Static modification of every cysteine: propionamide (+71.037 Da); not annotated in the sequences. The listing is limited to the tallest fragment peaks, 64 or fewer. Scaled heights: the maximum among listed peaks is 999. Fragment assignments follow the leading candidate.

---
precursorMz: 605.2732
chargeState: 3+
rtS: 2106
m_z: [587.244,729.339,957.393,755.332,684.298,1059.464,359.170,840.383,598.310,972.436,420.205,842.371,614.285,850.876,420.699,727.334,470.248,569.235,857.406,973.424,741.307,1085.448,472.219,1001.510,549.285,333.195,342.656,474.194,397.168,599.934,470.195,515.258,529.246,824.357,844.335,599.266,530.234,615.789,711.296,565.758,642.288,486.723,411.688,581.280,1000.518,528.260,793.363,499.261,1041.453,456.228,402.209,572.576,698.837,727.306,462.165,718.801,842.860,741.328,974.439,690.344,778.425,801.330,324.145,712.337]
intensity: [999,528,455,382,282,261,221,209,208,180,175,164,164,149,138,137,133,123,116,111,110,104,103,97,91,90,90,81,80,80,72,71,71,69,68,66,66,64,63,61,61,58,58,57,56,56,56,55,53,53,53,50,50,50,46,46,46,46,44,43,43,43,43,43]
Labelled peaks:
333.195	y2
470.248	y3
598.310	y4
729.339	y5
857.406	y6
972.436	y7
486.723	y7++
1059.464	y8
530.234	y8++
565.758	y9++
614.285	y10++
793.363	y13++
529.246	y13+++
850.876	y14++
472.219	b4
587.244	b5
684.298	b6
342.656	b6++
755.332	b7
842.371	b8
957.393	b9
1085.448	b10
741.307	b13++
581.280	y4-NH3
712.337	y5-NH3
840.383	y6-NH3
420.699	y6-NH3++
1041.453	y8-H2O
741.328	y12-NH3++
569.235	b5-H2O
824.357	b8-H2O
470.195	b9-H2O++
727.334	a7
599.266	prec-H2O+++
324.145	int(HW)
359.170	int(DSR)
397.168	int(MQH)
462.165	int(SDQM)
474.194	int(DSRD)
Ranking:
1) [+42.0106]-ADSRDPASDQMQHWK	0.99
PTMs: acetylation on the N-terminus
Mass error: +7.1 ppm
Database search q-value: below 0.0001

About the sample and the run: In terms of species, the sample is from Homo sapiens. Sample conditions: material: cerebral cortex; clinical group: Alzheimer disease; extract: sarkosyl-insoluble fraction. Digest: trypsin. The experiment used timsTOF Pro as its mass spectrometer.